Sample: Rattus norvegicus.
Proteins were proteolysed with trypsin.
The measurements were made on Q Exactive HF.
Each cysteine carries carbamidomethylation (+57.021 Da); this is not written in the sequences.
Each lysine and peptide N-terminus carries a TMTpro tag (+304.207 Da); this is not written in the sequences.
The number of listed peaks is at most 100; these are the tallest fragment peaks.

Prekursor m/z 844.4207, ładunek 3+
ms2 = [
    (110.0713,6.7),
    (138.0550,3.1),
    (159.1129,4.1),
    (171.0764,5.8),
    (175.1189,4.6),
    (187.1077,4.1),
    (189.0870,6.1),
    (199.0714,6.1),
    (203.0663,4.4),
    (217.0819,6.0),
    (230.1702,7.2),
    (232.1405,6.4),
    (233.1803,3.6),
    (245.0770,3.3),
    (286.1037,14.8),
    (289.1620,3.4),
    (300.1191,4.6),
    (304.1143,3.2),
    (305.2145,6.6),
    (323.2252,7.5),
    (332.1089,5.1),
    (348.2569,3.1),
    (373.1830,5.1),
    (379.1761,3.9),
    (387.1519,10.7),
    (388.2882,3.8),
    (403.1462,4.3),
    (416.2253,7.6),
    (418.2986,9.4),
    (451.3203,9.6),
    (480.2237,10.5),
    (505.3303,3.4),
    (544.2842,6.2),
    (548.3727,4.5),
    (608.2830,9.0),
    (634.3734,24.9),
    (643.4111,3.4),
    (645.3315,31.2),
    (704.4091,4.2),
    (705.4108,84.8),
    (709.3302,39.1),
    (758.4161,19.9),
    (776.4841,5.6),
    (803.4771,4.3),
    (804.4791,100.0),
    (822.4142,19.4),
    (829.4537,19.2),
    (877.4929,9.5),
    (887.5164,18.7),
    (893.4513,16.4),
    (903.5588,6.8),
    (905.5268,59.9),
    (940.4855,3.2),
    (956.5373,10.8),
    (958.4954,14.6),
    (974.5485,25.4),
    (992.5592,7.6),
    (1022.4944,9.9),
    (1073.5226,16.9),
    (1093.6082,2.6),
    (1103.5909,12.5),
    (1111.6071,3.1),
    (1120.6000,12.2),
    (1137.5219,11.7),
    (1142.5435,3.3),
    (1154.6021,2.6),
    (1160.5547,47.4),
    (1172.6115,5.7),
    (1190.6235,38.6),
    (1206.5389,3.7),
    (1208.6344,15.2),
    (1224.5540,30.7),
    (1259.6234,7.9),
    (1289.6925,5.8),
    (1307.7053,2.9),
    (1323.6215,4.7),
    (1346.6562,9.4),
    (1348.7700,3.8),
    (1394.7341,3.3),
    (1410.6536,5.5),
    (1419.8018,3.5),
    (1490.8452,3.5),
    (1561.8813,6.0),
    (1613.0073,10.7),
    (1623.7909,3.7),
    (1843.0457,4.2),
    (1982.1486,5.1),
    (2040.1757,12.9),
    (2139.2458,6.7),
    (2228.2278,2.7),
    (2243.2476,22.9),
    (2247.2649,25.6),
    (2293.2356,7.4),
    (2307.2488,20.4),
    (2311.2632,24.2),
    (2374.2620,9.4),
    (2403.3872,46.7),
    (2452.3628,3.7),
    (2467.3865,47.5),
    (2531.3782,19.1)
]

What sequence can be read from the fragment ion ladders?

Precursor m/z = 844.4207, charge = 3+, neutral mass = 2530.240 Da.

Beginning at water plus a proton (19.018), read the y ions from the C-terminus:
y1 175.1189: +156.1011 = R
y2 232.1405: +57.0216 = G
y3 379.1761: +147.0356 = M(+15.99)
y4 480.2237: +101.0476 = T
y5 608.2830: +128.0593 = Q
y6 709.3302: +101.0472 = T
y7 822.4142: +113.0840 = L/I
y8 893.4513: +71.0371 = A
y9 1022.4944: +129.0431 = E
y10 1137.5219: +115.0275 = D
y11 1224.5540: +87.0321 = S
y12 1323.6215: +99.0675 = V
y13 1410.6536: +87.0321 = S
Intact peptide (MH+) less the final y ion: 1120.59 = a stretch of undetermined residues

From a start of one proton (1.007), the b ions read from the N-terminal end:
b1 418.2986: +417.2913 = L/I with the terminal +304.21
b2 505.3303: +87.0317 = S
b3 634.3734: +129.0431 = E
b4 705.4108: +71.0374 = A
b5 804.4791: +99.0683 = V
b6 905.5268: +101.0477 = T
b7 992.5592: +87.0324 = S
b9 1208.6344: +216.0752 = tentatively D + T, or E + S, order unknown
b10 1307.7053: +99.0709 = V
b11 1394.7341: +87.0288 = S

Between the cleavages of b 992.5592 and y 1410.6536, by the precursor mass: 129.04 = E

For the matched peptide, LSEAVTSESVSDEAITQTM(+15.99)GR, the calculated mass is 2530.239 Da. Telling L from I takes more than these masses.

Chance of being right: 99%
Annotation: b5 at 804.4791 | b4 at 705.4108 | b6 at 905.5268 | y11-CH4SO at 1160.5547 | y6 at 709.3302 | b9-H2O at 1190.6235 | y6-CH4SO at 645.3315 | y11 at 1224.5540 | b7-H2O at 974.5485 | b3 at 634.3734 | y7-CH4SO at 758.4161 | y7 at 822.4142 | y8-CH4SO at 829.4537 | b6-H2O at 887.5164 | y10-CH4SO at 1073.5226 | y8 at 893.4513 | b9 at 1208.6344 | internal-SES-H2O at 286.1037 | y9-CH4SO at 958.4954 | b8-H2O at 1103.5909 | y10 at 1137.5219 | y4 at 480.2237 | y9 at 1022.4944 | y13-CH4SO at 1346.6562 | b1 at 418.2986 | y5 at 608.2830 | y12-CH4SO at 1259.6234 | b7 at 992.5592 | y4-CH4SO at 416.2253 | intact tag at 305.2145 | y2 at 232.1405 | y5-CH4SO at 544.2842 | internal-SE-H2O at 199.0714 | internal-TS at 189.0870 | internal-SE at 217.0819 | internal-TS-H2O at 171.0764 | b10-H2O at 1289.6925 | a5 at 776.4841 | y13 at 1410.6536 | internal-SDE at 332.1089 | y12 at 1323.6215 | y1 at 175.1189 | internal-SD at 203.0663 | internal-SDEA at 403.1462 | internal-SV-CO at 159.1129 | internal-SV at 187.1077 | y3 at 379.1761 | y11-H2O at 1206.5389 | b2 at 505.3303 | internal-DE at 245.0770 | b11 at 1394.7341 | internal-SES at 304.1143 | b10 at 1307.7053